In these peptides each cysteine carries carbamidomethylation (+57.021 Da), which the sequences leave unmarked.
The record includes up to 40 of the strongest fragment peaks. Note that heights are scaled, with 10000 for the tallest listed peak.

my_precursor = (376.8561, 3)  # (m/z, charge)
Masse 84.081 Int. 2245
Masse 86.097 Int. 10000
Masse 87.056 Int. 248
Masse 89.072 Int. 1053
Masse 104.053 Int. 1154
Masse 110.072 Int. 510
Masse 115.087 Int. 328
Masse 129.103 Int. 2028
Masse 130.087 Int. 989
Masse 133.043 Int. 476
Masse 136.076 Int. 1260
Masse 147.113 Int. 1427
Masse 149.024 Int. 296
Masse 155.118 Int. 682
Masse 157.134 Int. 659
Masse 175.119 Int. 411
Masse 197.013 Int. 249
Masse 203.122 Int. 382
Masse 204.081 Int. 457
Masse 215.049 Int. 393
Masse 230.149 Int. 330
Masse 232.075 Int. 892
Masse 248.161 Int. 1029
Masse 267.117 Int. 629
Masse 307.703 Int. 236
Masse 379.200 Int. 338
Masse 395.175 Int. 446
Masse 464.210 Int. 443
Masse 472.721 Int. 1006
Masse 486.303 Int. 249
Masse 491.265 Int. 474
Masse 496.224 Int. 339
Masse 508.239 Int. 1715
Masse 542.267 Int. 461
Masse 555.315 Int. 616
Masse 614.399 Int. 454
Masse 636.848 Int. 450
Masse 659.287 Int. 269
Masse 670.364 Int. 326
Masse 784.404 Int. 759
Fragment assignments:
147.113 → y1
248.161 → y2
379.200 → y3
542.267 → y4
670.364 → y5
784.404 → y6
472.721 → y7++
508.239 → y8++
129.103 → y1-H2O
130.087 → y1-NH3
230.149 → y2-H2O
464.210 → y7-NH3++
157.134 → a2
204.081 → int AC-CO
232.075 → int AC
84.081 → imm. K-NH3
86.097 → imm. L/I
87.056 → imm. N
104.053 → imm. M
133.043 → imm. C(cam)
136.076 → imm. Y
Proposed peptide: IACNKYMTK [0.99]
Formula: C48H81N13O14S2
Calculated mass: 1127.5467 Da
Mass error: -0.2 ppm
Intensity explained: 77%
Order not fixed by the main ion series: none

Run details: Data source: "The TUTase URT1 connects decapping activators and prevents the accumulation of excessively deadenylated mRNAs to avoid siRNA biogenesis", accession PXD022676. The sample comes from Nicotiana tabacum. The sample: material: leaves; treatment: formaldehyde crosslinking; extract: anti-myc immunoprecipitation. Spectrometer: Q Exactive.